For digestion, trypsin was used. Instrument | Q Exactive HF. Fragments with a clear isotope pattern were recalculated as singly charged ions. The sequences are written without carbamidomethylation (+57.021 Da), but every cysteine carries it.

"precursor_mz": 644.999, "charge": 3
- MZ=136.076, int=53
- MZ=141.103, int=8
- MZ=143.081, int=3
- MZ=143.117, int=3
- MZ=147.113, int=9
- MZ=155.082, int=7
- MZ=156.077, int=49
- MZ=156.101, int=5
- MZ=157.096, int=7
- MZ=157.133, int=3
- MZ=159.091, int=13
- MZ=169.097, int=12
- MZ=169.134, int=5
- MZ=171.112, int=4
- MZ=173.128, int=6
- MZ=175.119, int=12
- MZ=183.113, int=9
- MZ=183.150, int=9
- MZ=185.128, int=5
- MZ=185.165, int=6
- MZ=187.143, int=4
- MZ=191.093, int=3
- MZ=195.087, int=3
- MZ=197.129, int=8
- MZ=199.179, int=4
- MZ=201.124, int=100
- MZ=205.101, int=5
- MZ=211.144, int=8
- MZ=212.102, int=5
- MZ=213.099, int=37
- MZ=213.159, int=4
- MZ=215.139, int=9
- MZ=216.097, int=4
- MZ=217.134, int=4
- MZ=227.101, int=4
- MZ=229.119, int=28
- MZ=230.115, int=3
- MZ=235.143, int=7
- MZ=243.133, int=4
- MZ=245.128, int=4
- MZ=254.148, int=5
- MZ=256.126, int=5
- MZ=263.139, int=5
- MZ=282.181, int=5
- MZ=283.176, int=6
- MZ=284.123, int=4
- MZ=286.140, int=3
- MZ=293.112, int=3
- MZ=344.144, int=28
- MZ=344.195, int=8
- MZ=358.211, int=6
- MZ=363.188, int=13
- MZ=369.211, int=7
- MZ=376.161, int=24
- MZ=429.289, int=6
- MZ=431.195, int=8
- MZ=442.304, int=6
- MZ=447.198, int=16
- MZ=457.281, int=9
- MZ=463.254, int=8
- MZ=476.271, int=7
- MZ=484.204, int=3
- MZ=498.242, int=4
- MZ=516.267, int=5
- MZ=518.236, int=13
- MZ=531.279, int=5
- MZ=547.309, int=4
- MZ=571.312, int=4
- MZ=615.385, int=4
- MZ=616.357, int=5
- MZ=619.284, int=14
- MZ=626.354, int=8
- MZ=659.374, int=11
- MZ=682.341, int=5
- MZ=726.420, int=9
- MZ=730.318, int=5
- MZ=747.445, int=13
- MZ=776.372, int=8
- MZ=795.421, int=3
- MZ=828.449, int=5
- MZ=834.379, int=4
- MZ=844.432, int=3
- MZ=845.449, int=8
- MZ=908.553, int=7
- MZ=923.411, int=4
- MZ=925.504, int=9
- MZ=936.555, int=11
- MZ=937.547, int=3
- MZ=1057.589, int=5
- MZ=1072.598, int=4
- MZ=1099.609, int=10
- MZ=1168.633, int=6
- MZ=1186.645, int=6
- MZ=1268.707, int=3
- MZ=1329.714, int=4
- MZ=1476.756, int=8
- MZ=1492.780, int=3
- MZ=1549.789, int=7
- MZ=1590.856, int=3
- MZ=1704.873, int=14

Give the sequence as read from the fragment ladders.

The precursor at m/z 644.999, charge 3+, has a neutral mass of 1931.975 Da.

y series, C-terminal residue first, counted from water plus a proton (19.018):
y1 156.077: +137.059 = H
y2 213.099: +57.022 = G
y3 376.161: +163.062 = Y
y4 447.198: +71.037 = A
y5 518.236: +71.038 = A
y6 619.284: +101.048 = T
y8 834.379: +215.095 = possibly N + T, or Q + S
y? 1476.756: +642.377 = a gap, not read here
y? 1704.873: +228.117 = possibly D + L/I, or E + V
MH+ minus the last y ion: 228.11 = possibly D + L/I, or E + V, or M + P

b ladder, starting at 1.007 for a proton, read from the N-terminus:
b2 229.119: +228.112 = possibly D + L/I, or E + V, or M + P
b3 344.144: +115.025 = D
b? 726.420: +382.276 = a gap, not read here
b? 936.555: +210.135 = possibly L/I + P
b? 1099.609: +163.054 = Y
b? 1186.645: +87.036 = S

Joining the ladders at b 344.144 and y 1476.756: 113.09 = L/I
Joining the ladders at b 726.420 and y 1476.756: 269.19 = possibly L/I + R
Joining the ladders at b 1186.645 and y 619.284: 128.06 = Q

Sequence with mass gaps: [228.112]DL[269.19][210.135]YSQTAAYGH. L is written for L/I.

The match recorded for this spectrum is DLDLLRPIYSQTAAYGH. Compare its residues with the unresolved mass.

228.112 = DL (calculated 228.111)
269.19 = LR (calculated 269.185)
210.135 = PI (calculated 210.137)
The whole peptide comes to 1931.974 Da, against 1931.975 measured.

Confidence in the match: 99%
Peak assignments:
201.124	a2
136.076	Y immonium
156.077	y1
213.099	y2
229.119	b2
344.144	b3
376.161	y3
447.198	y4
1704.873	y15
619.284	y6
518.236	y5
936.555	b8
1099.609	b9
726.420	b6
183.150	int(PI-CO)
1476.756	y13
211.144	int(PI)
908.553	a8
1168.633	b10-H2O
1186.645	b10
730.318	y7-NH3
682.341	y12^2+
212.102	int(QT-H2O)
216.097	int(SQ)
834.379	y8
195.087	y2-H2O
844.432	y15-NH3^2+
230.115	int(QT)
143.081	int(AA)
795.421	y14^2+